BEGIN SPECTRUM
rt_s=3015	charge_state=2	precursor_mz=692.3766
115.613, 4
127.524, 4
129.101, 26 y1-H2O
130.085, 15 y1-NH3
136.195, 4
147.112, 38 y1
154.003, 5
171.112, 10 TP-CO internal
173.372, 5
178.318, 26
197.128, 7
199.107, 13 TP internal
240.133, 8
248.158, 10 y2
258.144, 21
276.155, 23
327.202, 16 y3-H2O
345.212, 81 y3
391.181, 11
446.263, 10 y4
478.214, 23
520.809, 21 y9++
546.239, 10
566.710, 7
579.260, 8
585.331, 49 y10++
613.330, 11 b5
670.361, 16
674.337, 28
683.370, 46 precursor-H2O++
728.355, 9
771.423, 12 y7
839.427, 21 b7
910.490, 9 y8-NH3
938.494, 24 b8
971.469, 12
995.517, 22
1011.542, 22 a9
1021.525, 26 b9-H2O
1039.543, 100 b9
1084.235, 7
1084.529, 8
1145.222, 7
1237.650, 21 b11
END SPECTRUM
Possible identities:
1) VDEIRPEVTPTK 99%
Calculated mass: 1382.7405 Da
Precursor mass error: -1.4 ppm
Cleavages seen: 8 of 11
Peptide ends: one end was not made by the enzyme
Residues whose order the peaks leave open: V1-D2, I4-R5, P6-E7

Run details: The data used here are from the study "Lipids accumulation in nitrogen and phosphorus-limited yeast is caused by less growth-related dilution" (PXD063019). Organisms in this study: Yarrowia lipolytica and Rhodotorula toruloides. Sample details: strain: IFO0880; material: cells; method: label-free data-dependent acquisition, Orbitrap Fusion Lumos. Proteins were digested with trypsin. Spectra were acquired by HCD fragmentation.